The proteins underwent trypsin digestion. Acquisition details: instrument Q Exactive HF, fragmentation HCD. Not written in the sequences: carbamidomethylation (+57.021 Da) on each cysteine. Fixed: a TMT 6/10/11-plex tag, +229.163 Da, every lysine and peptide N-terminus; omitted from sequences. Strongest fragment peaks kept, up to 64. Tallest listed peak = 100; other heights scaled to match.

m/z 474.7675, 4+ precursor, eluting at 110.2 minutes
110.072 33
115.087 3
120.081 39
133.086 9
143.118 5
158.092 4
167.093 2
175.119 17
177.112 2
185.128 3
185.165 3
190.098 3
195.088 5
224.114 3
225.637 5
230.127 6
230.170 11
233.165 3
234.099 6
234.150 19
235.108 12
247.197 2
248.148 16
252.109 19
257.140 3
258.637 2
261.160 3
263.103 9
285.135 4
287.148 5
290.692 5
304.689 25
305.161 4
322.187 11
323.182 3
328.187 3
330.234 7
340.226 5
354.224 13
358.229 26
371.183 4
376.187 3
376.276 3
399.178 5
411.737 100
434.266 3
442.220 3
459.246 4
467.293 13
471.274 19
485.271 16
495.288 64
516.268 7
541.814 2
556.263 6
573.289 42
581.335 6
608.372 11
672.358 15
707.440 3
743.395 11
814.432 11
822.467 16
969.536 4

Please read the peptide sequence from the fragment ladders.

The precursor at m/z 474.7675, charge 4+, has a neutral mass of 1895.041 Da.

y ions in order from the C-terminus, measured from water plus a proton (19.018):
y1 175.119: +156.101 = R
y2 322.187: +147.068 = F
y3 459.246: +137.059 = H
y4 516.268: +57.022 = G
y5 573.289: +57.021 = G
y6 672.358: +99.069 = V
y7 743.395: +71.037 = A
y8 814.432: +71.037 = A
The gap from the last y ion to the whole peptide (MH+) is 1081.62, which corresponds to a stretch of undetermined residues

b ladder, read from the N-terminal end, beginning with a proton (1.007):
b1 358.229: +357.222 = Q with the terminal +229.16
b2 495.288: +137.059 = H
b3 608.372: +113.084 = L/I
b4 707.440: +99.068 = V
b5 822.467: +115.027 = D
b6 969.536: +147.069 = F

Given the precursor mass, the b ion at 969.536 and the y ion at 814.432 break bonds that are 113.09 apart: L/I

Match = QHLVDFLAAVGGHFR, mass (calc.) = 1895.037 Da. These steps cannot tell L from I.

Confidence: 99%
Peak identities:
ion	m/z
immonium H	110.072
immonium F	120.081
y1-NH3	158.092
internal GH-CO	167.093
y1	175.119
internal LA	185.128
internal GH	195.088
y3 2+	230.127
intact tag	230.170
internal FL-CO	233.165
internal DF-CO	235.108
b2 2+	248.148
internal GGH	252.109
internal HF-CO	257.140
y4 2+	258.637
internal FL	261.160
internal DF	263.103
internal HF	285.135
y5 2+	287.148
b3 2+	304.689
y2-NH3	305.161
y2	322.187
internal LVD	328.187
a1	330.234
b4 2+	354.224
b1	358.229
internal DFL	376.187
internal GGHF	399.178
b5 2+	411.737
y3-NH3	442.220
y3	459.246
a2	467.293
b6 2+	485.271
b2	495.288
y4	516.268
b7 2+	541.814
y5-NH3	556.263
y5	573.289
b3	608.372
y6	672.358
b4	707.440
y7	743.395
y8	814.432
b5	822.467
b6	969.536